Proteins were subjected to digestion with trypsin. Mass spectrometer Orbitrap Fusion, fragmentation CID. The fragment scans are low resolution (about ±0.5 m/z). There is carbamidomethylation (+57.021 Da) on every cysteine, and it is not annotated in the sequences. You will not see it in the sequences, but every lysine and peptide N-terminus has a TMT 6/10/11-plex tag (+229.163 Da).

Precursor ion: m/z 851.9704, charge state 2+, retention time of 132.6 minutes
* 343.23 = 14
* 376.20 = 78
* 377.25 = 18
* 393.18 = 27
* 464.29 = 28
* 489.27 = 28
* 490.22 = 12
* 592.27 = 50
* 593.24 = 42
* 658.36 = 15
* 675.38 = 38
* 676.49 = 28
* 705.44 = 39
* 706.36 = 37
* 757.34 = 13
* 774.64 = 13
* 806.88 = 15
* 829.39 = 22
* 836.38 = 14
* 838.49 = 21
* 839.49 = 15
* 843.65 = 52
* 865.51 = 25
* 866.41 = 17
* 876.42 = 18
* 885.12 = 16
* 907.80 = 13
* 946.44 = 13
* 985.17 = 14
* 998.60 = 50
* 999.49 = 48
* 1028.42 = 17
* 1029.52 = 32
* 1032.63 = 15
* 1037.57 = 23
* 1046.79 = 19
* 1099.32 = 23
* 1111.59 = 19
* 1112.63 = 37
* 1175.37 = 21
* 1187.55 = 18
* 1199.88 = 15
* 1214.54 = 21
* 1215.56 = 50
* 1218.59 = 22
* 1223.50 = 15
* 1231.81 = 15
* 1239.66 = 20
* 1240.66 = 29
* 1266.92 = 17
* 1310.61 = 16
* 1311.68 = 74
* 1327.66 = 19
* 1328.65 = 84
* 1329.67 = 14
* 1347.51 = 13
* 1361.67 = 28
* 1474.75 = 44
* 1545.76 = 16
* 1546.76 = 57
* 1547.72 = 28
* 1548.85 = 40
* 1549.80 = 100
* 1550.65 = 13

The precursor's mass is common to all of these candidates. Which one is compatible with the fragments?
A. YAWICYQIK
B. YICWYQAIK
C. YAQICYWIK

YAQICYWIK, listed as C. Looking at matched b and y ions, we get 8 for A, 7 for B and 16 for C.

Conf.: 99%
Peak identities: 376.20 -> y1, 377.25 -> y1 iso1, 393.18 -> b1, 464.29 -> b2, 489.27 -> y2, 490.22 -> y2 iso1, 592.27 -> b3, 658.36 -> y3-NH3, 675.38 -> y3, 705.44 -> b4, 838.49 -> y4, 839.49 -> y4 iso1, 865.51 -> b5, 866.41 -> b5 iso1, 998.60 -> y5, 1028.42 -> b6, 1111.59 -> y6, 1214.54 -> b7, 1239.66 -> y7, 1310.61 -> y8 or b8-NH3, 1327.66 -> b8